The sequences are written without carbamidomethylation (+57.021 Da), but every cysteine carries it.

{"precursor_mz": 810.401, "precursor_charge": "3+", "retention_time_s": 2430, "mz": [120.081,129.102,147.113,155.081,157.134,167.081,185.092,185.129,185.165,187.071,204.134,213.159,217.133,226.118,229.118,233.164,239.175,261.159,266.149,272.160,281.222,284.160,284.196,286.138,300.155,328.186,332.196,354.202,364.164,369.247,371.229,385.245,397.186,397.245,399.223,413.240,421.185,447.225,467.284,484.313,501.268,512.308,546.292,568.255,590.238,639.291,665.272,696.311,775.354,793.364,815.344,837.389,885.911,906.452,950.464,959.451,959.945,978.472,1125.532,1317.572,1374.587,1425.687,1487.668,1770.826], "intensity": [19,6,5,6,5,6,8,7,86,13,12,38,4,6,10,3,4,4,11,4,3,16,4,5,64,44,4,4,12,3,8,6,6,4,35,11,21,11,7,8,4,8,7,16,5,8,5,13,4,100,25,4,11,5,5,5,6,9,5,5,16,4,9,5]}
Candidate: no reliable match
Observed mass: 2428.181 Da

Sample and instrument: Digestion protease: trypsin. Data were collected on Q Exactive.